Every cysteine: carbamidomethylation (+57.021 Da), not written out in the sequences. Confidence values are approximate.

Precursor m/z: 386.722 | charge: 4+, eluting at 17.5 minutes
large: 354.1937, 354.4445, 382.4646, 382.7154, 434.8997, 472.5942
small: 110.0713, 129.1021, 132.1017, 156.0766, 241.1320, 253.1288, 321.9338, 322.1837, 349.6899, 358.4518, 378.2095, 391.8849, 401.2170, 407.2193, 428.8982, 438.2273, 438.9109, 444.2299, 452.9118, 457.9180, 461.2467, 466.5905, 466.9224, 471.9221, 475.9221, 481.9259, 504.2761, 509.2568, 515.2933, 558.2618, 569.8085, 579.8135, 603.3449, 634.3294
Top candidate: KTREGNVRVSREL
Certainty: very strong
Mods: none; Molecular formula: C63H114N24O21; Matched intensity: 54%; Backbone bonds with an ion: 7 of 12; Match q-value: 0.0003
Fragment matches: 132.1017 is y1; 382.4646 is precursor-NH3⁴⁺; 382.7154 is precursor-NH3⁴⁺ isotope; 438.9109 is y11³⁺; 472.5942 is y12³⁺; 504.2761 is y4; 515.2933 is b4; 579.8135 is y10²⁺; 603.3449 is y5

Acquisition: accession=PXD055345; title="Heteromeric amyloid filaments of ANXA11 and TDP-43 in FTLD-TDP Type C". The sample comes from Homo sapiens. Conditions of this sample: material: prefrontal cortex, sarkosyl-insoluble filament extract; clinical group: FTLD-TDP type C; extract: sarkosyl-insoluble, chymotrypsin digest; fraction: 3. Protease: chymotrypsin. Fragmentation by HCD; spectra measured on Q Exactive Plus.